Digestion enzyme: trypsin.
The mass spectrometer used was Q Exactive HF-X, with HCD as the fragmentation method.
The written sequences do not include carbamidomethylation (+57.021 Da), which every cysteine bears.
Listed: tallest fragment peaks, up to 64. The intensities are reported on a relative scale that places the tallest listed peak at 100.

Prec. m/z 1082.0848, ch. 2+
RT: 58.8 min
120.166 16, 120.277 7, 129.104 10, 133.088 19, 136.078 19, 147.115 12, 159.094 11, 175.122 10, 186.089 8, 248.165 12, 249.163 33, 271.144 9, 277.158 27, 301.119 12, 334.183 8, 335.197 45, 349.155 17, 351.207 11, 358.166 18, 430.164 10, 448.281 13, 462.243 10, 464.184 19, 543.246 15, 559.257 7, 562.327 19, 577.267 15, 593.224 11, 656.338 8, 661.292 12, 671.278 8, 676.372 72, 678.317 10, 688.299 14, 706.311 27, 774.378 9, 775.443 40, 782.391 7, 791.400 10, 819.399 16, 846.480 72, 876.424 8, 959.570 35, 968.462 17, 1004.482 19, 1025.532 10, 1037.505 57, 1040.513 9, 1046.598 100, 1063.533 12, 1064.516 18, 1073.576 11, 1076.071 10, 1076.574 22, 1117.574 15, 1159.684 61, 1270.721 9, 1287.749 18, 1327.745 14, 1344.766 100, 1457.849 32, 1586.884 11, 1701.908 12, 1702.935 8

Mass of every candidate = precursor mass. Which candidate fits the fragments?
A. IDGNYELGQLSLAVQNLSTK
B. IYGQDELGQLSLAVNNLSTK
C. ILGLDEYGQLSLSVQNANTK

B
Matched b and y ions stand at 6 for A, 25 for B and 3 for C.

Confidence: very strong, 99%
Peak assignments: 1046.598 is y10 | 1344.766 is y13 | 676.372 is y6 | 846.480 is y8 | 1159.684 is y11 | 335.197 is y3 | 775.443 is y7 | 959.570 is y9 | 249.163 is a2 | 1457.849 is y14 | 277.158 is b2 | 706.311 is b6 | 136.078 is Y immonium | 464.184 is int(YGQD) | 1004.482 is b9 | 562.327 is y5 | 1287.749 is y12 | 358.166 is int(DEL) | 349.155 is int(YGQ) | 819.399 is b7 | 1117.574 is b10 | 577.267 is b5 | 688.299 is b6-H2O | 1327.745 is y13-NH3 | 448.281 is y4 | 1701.908 is y16 | 248.165 is y2 | 301.119 is int(GQD) | 147.115 is y1 | 1586.884 is y15 | 1073.576 is p-NH3++ | 462.243 is b4 | 1025.532 is y19++ | 129.104 is y1-H2O | 791.400 is a7 | 678.317 is a6 | 430.164 is int(GQDE) | 1270.721 is y12-NH3 | 186.089 is int(GQ) | 334.183 is b3 | 876.424 is b8 | 559.257 is b5-H2O